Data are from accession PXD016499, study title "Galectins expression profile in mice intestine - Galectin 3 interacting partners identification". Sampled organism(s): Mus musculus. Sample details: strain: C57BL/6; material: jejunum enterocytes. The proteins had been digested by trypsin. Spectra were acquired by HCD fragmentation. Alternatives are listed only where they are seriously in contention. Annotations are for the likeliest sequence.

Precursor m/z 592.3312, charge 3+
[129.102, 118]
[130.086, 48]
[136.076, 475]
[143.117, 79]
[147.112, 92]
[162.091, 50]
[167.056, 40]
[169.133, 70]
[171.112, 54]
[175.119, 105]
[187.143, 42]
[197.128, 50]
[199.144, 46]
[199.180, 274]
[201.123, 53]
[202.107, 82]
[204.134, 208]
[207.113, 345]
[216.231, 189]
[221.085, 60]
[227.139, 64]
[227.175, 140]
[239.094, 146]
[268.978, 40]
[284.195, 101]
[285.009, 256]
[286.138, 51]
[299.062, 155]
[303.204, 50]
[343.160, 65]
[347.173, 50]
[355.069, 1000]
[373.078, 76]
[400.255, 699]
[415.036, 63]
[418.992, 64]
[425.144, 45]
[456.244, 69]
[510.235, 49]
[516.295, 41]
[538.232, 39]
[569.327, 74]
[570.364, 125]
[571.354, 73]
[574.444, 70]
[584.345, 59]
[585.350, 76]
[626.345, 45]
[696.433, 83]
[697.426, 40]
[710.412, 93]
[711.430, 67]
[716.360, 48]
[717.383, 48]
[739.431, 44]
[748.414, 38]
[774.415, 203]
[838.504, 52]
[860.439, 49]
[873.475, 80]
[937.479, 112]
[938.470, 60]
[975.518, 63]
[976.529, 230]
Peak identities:
147.11	y1 +K
204.13	y2 +G
303.20	y3 +V
400.26	y4 +P
570.36	y6 +GI
717.38	y7 +M[Oxidation]
774.42	y8 +G
937.48	y9 +Y
227.18	b2 +IL
284.20	b3 +G
569.33	b6 +LGD
739.43	b8 +LG
838.50	b9 +V
129.10	y1-H2O
130.09	y1-NH3
710.41	y8-CH4SO
873.48	y9-CH4SO
199.18	a2
286.14	int. LGD
343.16	int. GLGD
425.14	int. YGM[Oxidation]G
136.08	imm Y
Plausible peptides: {"ILGLGDLGVYGM[Oxidation]GIPVGK": 0.99}
Cleavages seen: 12 of 17; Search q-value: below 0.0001; From protein: NAD-dependent malic enzyme, mitochondrial (Me2, Q99KE1); Location: 166-183; Species: Mus musculus; Observed mass: 1773.972 Da; Order not shown by the fragments: L4-D6, L7-G8, G13-I14